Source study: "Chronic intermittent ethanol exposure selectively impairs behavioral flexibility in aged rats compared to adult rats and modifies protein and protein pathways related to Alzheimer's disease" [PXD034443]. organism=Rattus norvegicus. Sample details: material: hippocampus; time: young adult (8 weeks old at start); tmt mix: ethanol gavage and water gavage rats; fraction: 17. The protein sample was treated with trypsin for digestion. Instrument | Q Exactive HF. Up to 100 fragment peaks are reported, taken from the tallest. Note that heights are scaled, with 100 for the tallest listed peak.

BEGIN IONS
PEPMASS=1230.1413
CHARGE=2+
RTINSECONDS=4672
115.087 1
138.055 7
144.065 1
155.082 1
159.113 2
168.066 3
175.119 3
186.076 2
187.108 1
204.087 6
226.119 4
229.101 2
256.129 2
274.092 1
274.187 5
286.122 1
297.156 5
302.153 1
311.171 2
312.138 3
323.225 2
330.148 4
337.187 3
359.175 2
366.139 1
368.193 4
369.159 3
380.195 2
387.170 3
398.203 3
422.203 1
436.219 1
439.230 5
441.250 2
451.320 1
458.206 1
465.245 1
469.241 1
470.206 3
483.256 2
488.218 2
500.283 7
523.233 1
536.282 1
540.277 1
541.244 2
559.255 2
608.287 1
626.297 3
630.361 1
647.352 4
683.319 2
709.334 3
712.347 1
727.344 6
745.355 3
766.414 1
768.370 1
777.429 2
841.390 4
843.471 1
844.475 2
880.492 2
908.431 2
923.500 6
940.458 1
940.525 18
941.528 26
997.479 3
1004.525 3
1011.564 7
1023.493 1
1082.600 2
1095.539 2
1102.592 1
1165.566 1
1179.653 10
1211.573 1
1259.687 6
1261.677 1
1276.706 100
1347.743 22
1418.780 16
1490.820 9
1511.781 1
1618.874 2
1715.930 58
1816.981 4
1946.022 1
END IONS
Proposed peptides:
1. SVATGPMTPQAAAPPAAPPVFPEVR 99%
Chemical formula: C111H175N29O32S
Precursor mass error: +0.1 ppm
Matched intensity: 59%
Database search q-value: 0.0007
From protein: G protein-regulated inducer of neurite outgrowth 1 (Gprin1, A0A8I6AJM0)
Residues: 772-796
Taxon: Rattus norvegicus
Residues whose order the peaks leave open: S1-V2, A3-T8, P9-A11, P19-V20, P22-E23
Ion assignments:
1276.706,y12
1347.743,y13
940.525,y8
1418.780,y14
1179.653,y11
1011.564,y9
500.283,y4
1259.687,y12-NH3
923.500,y8-NH3
727.344,b8-H2O
297.156,int. PQA
439.230,int. PQAAA
274.187,y2
368.193,int. PQAA
226.119,int. PQ
330.148,int. PMT
647.352,y5
387.170,int. TGPM
337.187,int. AAPP
745.355,b8
312.138,int. PMT-H2O
175.119,y1
626.297,b7-H2O
398.203,b5-H2O
1082.600,y10
441.250,int. PPVF
311.171,int. AAAP
256.129,int. TGP
229.101,int. PM
483.256,y4-NH3
159.113,a2
187.108,b2
843.471,y7
155.082,int. GP
286.122,int. GPM
536.282,int. PQAAAP
1023.493,b11-H2O
458.206,int. MTPQ
1165.566,b13-H2O